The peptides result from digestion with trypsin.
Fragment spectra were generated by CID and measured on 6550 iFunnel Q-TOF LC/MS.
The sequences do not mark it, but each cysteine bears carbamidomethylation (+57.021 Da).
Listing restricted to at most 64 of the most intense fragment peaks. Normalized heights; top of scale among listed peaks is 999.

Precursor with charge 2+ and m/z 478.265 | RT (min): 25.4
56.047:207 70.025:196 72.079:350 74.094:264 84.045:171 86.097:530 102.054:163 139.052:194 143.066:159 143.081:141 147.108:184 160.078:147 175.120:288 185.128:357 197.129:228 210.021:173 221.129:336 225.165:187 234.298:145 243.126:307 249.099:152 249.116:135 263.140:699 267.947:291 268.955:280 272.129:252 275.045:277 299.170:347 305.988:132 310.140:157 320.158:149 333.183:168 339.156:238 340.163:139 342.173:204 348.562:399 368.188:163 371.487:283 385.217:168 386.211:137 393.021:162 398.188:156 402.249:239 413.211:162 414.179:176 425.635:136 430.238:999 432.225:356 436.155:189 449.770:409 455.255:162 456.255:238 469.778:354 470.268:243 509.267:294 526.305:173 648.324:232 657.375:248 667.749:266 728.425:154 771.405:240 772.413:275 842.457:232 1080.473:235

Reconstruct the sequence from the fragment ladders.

From precursor m/z 478.265 and charge 2+, the neutral mass comes to 954.515 Da.

y ions, from the C-terminus, starting at water plus a proton (19.018):
y1 175.120: +156.102 = R
y3 333.183: +158.063 = a gap that fits A + S, or G + T (order open)
y4 430.238: +97.055 = P
y6 657.375: +227.137 = a gap that fits A + R, or L/I + N, or Q + V (order open)
y7 771.405: +114.030 = N
y8 842.457: +71.052 = A
Whole peptide (MH+) minus the last y ion: 113.07 = L/I

b ladder (N-terminus first), start = proton (1.007):
b2 185.128: +184.121 = a gap that fits A + L/I (order open)
b3 299.170: +114.042 = N
b4 413.211: +114.041 = N
b5 526.305: +113.094 = L/I

From these steps alone: LANNLP[158.063 Da]R. L stands for leucine or isoleucine, which have the same mass.

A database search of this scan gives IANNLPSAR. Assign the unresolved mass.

158.063: SA, 158.069 by calculation
The peptide's calculated mass is 954.525 Da.

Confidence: high, 90%
Fragment annotation: 86.097 immonium L/I | 175.120 y1 | 185.128 b2 | 299.170 b3 | 333.183 y3 | 385.217 a4 | 386.211 y7(2+) | 413.211 b4 | 430.238 y4 | 509.267 b5-17 | 526.305 b5 | 657.375 y6 | 771.405 y7 | 842.457 y8